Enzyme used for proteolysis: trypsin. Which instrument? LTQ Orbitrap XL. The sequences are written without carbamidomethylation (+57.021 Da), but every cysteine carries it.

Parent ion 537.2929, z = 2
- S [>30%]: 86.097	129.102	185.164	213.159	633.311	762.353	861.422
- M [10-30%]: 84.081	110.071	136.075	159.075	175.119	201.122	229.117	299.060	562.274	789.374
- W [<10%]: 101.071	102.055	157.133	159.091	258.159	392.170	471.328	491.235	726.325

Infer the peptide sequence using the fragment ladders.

The neutral mass of the precursor (m/z 537.2929, 2+) is 1072.571 Da.

y series, read from the C-terminus, beginning at water plus a proton (19.018):
y1 175.119: +156.101 = R
y3 392.170: +217.051 = a gap, perhaps C(+57.02) + G
y4 491.235: +99.065 = V
y5 562.274: +71.039 = A
y6 633.311: +71.037 = A
y7 762.353: +129.042 = E
y8 861.422: +99.069 = V
Gap between the last y ion and the whole peptide (MH+): 212.16 = a gap, perhaps L/I + V

Result: [gap 212.16]VEAAV[gap 217.051]R, incomplete where a mass is shown.

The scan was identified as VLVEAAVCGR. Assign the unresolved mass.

212.16: VL, 212.152 by calculation
217.051: C[Carbamidomethyl]G, 217.052 by calculation
Its calculated mass is 1072.570 Da, and the precursor gives 1072.571.

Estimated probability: 99%
Peaks accounted for: 185.164 (a2), 213.159 (b2), 86.097 (immonium L/I), 762.353 (y7), 861.422 (y8), 633.311 (y6), 562.274 (y5), 175.119 (y1), 229.117 (int(VE)), 201.122 (int(VE-CO)), 491.235 (y4), 102.055 (immonium E), 392.170 (y3)